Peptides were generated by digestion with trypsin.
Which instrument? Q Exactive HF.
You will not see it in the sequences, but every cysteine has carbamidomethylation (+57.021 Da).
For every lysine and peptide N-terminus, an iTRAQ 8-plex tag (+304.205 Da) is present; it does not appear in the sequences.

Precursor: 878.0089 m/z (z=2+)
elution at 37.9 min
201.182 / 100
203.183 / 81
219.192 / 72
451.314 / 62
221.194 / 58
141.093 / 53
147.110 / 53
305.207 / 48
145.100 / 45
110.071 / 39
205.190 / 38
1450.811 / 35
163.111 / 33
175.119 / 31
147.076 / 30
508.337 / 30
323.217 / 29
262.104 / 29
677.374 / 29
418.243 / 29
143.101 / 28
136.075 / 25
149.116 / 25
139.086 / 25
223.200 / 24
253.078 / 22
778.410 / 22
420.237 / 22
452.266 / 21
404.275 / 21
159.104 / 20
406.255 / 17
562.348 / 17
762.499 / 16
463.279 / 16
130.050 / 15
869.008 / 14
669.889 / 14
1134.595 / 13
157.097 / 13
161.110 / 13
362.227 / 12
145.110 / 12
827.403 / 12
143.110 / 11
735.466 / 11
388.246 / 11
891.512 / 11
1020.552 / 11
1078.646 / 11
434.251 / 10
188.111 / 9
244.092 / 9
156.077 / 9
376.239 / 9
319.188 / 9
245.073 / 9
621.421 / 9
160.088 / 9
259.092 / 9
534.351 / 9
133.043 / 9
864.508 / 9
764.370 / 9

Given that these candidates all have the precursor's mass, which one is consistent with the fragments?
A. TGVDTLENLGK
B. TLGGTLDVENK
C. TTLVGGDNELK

Choose A, TGVDTLENLGK. Matched fragment ions of the b and y series: 14 for A, 2 for B and 2 for C.

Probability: 0.99
Explained peaks: 406.26 [b1]; 451.31 [y1]; 463.28 [b2]; 508.34 [y2]; 534.35 [a3]; 562.35 [b3]; 621.42 [y3]; 677.37 [b4]; 735.47 [y4]; 778.41 [b5]; 864.51 [y5]; 869.01 [precursor-H2O++]; 891.51 [b6]; 1020.55 [b7]; 1078.65 [y7]; 1134.60 [b8]